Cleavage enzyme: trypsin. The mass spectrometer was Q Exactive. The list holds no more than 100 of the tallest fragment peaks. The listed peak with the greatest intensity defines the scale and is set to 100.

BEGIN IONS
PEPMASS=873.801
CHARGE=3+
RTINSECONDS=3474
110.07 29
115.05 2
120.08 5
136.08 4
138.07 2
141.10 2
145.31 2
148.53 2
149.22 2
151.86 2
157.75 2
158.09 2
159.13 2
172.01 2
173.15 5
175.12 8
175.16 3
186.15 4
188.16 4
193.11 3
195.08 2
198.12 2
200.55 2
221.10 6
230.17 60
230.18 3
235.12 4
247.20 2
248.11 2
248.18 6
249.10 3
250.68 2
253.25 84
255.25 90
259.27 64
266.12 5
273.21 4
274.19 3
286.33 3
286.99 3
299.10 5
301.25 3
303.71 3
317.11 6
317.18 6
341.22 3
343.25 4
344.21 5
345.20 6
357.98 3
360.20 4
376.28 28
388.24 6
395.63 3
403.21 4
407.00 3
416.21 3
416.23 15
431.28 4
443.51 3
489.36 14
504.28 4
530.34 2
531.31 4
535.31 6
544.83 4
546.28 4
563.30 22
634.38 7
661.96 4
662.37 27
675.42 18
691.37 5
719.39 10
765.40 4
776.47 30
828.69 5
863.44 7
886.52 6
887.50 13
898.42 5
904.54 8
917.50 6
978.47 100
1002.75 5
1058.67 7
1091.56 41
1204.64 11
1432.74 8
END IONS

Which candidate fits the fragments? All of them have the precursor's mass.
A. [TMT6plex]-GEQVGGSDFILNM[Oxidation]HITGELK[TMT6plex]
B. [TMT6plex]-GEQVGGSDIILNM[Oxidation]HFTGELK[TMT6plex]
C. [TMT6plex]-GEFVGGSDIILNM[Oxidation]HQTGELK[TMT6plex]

The answer is C.

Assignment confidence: 0.99
Labelled peaks: 978.47 -> b8 | 230.17 -> cleaved tag | 1091.56 -> b9 | 776.47 -> y5 | 110.07 -> imm(H) | 376.28 -> y1 | 662.37 -> b4 | 563.30 -> b3 | 675.42 -> y4 | 416.23 -> b2 | 489.36 -> y2 | 887.50 -> y6-NH3 | 1204.64 -> b10 | 719.39 -> b5 | 904.54 -> y6 | 863.44 -> b7 | 634.38 -> a4 | 388.24 -> a2 | 535.31 -> a3 | 317.11 -> int(GGSD) | 886.52 -> y6-H2O | 266.12 -> int(HQ) | 120.08 -> imm(F) | 341.22 -> int(ILN) | 115.05 -> int(GG)